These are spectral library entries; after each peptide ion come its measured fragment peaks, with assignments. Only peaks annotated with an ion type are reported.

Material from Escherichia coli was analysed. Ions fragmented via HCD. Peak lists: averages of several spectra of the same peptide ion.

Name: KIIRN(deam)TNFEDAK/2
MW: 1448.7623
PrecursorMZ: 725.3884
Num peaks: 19
120.081 30 immonium F
129.102 82 y1-H2O
130.087 24 y1-NH3
147.113 49 y1
200.140 10 y2-H2O
218.150 100 y2
333.177 27 y3
511.373 14 b4
616.818 33 b10^2
626.399 54 b5
652.335 15 b11^2
716.383 25 p-H2O^2
716.879 36 p-NH3^2
824.377 37 y7
841.497 11 b7
939.410 9 y8
1117.601 21 b9
1232.629 68 b10
1303.665 18 b11
Assignment confidence: good, 90%
Other candidates: KIIRNTN(deam)FEDAK (speculative, 5%)

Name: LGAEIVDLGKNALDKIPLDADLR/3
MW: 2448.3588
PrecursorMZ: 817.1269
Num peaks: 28
171.114 10 b2
175.120 4 y1
201.088 5 AE internal
242.152 9 b3
244.131 6 DK internal
258.110 7 GAE internal
288.205 41 y2
400.222 6 y7^2
474.271 9 y4
512.238 5 PLDAD internal
583.350 3 b6
589.297 4 y5
727.414 5 y13^2
769.435 4 b15^2
799.436 100 y7
819.968 6 y15^2
825.981 11 b16^2
876.510 8 y16^2
912.521 12 y8
934.024 12 y17^2
983.560 20 y18^2
1040.100 9 y19^2
1040.608 16 y9
1104.627 3 y20^2
1155.645 7 y10
1181.661 3 b12
1294.744 4 b13
1409.776 7 b14
Assignment confidence: firm, 99%